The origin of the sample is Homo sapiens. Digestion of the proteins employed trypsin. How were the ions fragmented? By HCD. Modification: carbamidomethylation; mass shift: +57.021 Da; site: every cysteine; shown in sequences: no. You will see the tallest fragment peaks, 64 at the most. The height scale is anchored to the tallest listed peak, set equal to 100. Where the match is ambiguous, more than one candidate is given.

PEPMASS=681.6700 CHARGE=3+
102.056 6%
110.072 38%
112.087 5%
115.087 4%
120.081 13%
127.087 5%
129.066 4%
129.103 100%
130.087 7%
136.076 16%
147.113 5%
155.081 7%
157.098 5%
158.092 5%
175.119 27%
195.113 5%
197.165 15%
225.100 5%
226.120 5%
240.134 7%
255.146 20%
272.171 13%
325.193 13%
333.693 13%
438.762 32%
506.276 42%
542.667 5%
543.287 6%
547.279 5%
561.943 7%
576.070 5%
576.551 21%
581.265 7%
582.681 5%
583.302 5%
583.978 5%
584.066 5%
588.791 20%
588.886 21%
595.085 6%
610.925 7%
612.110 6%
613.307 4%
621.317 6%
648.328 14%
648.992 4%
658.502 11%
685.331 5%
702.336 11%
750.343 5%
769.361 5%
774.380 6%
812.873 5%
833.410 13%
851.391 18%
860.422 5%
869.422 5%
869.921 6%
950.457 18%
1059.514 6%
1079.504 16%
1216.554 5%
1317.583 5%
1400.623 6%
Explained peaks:
y(1): 175.12
y(2): 272.17
y(4): 506.28
y(6): 750.34
y(7): 851.39
y(8): 950.46
y(9): 1079.50
y(10): 1216.55
b(9)^2: 547.28
b(13)^2: 769.36
y(1)-NH3: 158.09
y(2)-NH3: 255.15
imm E: 102.06
imm H: 110.07
imm R-NH3: 112.09
imm F: 120.08
Leading candidate: KILSHM[Oxidation]THEVTEDFSPR, 99%
Chemical formula: C88H139N25O29S
Precursor error: -0.5 ppm
Measured neutral mass: 2041.988 Da
Stretches of unproven order: K1-T7, E12-D13, F14-S15